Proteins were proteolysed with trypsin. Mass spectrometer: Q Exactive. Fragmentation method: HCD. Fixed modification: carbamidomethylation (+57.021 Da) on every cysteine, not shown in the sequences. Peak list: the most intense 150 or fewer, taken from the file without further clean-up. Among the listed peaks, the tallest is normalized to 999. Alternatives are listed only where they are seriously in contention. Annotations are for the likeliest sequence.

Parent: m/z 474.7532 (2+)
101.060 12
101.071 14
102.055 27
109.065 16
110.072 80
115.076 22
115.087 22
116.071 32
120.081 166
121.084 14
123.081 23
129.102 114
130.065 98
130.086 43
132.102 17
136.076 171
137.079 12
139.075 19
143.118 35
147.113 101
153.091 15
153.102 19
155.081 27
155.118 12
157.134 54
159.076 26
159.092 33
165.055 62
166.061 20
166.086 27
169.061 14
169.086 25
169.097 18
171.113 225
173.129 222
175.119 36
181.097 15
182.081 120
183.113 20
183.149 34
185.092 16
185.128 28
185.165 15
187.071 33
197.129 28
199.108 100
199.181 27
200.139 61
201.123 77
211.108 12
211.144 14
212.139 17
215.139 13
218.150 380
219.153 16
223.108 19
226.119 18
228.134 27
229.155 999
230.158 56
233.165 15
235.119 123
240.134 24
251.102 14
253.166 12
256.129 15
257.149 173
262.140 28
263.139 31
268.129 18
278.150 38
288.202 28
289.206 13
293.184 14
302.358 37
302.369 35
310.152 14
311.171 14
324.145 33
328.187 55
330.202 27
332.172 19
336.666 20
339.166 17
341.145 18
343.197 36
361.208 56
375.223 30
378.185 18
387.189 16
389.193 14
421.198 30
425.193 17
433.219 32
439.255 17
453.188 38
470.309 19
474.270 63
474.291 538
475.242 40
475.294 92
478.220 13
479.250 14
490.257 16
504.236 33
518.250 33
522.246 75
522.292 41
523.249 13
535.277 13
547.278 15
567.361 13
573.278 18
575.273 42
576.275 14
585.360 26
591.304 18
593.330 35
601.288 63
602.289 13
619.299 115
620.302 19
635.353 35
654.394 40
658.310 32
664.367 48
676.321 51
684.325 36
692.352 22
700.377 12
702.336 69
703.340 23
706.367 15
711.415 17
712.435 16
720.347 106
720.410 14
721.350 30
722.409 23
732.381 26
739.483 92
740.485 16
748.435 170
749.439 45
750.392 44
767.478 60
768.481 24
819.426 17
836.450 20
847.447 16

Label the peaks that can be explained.
229.155 y2, 171.113 a2, 619.299 b5, 720.347 b6, 199.108 b2, 110.072 imm H, 522.246 internal PHWT, 702.336 b6-H2O, 601.288 b5-H2O, 230.158 y2 13C, 750.392 y6, 278.150 b3-H2O, 159.092 imm W, 518.250 internal PPHW, 433.219 b4, 421.198 internal PHW, 721.350 b6 13C, 330.202 y3, 732.381 y6-H2O, 703.340 b6-H2O 13C, 692.352 a6, 620.302 b5 13C, 332.172 internal PPH, 591.304 a5, 132.102 y1, 425.193 internal HWT, 847.447 y7, 181.097 b2-H2O, 310.152 b5^2, 211.144 y2-H2O, 602.289 b5-H2O 13C, 523.249 internal PHWT 13C

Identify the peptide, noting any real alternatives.
1. TPPHWTPL (confidence 98%)

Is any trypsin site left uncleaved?
None were missed.

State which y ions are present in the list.
y1, y2, y3, y6 and y7.